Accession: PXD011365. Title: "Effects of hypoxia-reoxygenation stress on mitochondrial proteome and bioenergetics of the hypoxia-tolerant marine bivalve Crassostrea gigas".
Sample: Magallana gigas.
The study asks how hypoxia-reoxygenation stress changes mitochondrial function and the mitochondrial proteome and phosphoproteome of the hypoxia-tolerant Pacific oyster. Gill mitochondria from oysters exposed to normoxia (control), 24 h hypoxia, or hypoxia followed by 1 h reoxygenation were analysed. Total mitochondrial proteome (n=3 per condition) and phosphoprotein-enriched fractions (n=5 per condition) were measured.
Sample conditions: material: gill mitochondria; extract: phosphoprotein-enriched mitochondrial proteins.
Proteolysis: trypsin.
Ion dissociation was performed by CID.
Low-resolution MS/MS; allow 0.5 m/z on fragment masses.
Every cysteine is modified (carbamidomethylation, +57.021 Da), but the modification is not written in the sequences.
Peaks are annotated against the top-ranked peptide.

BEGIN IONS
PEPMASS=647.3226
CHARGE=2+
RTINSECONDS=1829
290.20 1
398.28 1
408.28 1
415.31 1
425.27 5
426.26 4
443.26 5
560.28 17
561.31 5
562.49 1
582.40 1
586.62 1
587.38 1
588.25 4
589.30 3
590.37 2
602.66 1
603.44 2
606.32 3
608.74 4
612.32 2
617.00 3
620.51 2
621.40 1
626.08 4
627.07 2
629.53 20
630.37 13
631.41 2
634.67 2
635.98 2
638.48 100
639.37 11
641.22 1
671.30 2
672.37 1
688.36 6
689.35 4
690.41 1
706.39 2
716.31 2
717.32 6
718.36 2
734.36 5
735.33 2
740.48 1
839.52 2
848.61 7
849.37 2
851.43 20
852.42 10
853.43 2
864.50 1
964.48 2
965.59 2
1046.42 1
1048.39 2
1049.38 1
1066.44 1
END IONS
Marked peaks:
560.28 y5
688.36 y6 +Q
851.43 y7 +Y
964.48 y8 +L
443.26 b5
606.32 b6 +Y
734.36 b7 +Q
671.30 y6-NH3
425.27 b5-H2O
588.25 b6-H2O
716.31 b7-H2O
717.32 b7-NH3
638.48 p-H2O^2
561.31 y5 isotope
672.37 y6-NH3 isotope
718.36 b7-NH3 isotope
735.33 b7 isotope
852.42 y7 isotope
965.59 y8 isotope
Possible peptides: {"GGNTLYQPSQTK": 0.99}
Modified residues: none
Mass error: -4.2 ppm
Precursor neutral mass: 1292.631 Da